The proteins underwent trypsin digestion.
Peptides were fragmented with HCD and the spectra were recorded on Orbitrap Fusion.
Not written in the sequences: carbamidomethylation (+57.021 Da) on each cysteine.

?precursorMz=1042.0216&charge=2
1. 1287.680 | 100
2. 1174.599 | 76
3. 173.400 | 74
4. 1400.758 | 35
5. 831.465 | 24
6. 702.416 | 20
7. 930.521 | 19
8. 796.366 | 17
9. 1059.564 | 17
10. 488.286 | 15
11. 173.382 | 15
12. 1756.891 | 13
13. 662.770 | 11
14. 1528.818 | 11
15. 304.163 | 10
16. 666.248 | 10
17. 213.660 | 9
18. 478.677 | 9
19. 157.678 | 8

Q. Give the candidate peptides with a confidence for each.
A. YYGGNQIIDQ(deam)VETLAIER (secure)

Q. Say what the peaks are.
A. 1287.680 y(11) | 1174.599 y(10) | 1400.758 y(12) | 831.465 y(7) | 702.416 y(6) | 930.521 y(8) | 796.366 b(7) | 1059.564 y(9) | 488.286 y(4) | 1756.891 y(16) | 1528.818 y(13) | 304.163 y(2) | 666.248 b(6)-NH3

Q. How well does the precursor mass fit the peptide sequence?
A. Calculation gives m/z 1042.0208, hence an error of +0.8 ppm.

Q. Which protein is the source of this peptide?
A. Serine hydroxymethyltransferase (glyA, A0A0D8FYN4), residues 63 to 80.

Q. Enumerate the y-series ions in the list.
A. y2, y4, y6, y7, y8, y9, y10, y11, y12, y13 and y16.